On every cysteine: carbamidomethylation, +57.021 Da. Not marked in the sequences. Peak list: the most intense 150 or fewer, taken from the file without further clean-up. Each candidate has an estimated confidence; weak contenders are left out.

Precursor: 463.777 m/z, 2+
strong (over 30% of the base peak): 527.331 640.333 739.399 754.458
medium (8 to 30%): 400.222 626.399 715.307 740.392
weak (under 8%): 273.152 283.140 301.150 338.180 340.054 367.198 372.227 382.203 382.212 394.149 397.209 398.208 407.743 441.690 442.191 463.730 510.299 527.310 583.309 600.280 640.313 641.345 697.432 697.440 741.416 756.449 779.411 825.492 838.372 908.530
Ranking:
1. TAGAVPIAAR | 99%
Mods: none
Chemical formula: C40H71N13O12
Monoisotopic mass: 925.5345 Da
Cleavages seen: 5 of 9
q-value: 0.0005
Assignments: {"283.14": "b(4)-18", "301.15": "b(4)", "372.23": "a(5)", "382.21": "b(5)-18", "400.22": "b(5)", "510.30": "y(5)-17", "527.33": "y(5)", "626.40": "y(6)", "697.43": "y(7)", "754.46": "y(8)", "825.49": "y(9)"}

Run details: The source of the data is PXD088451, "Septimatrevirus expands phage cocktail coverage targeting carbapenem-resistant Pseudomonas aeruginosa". The protein sample was treated with trypsin for digestion. Measurements were performed with timsTOF HT as the instrument.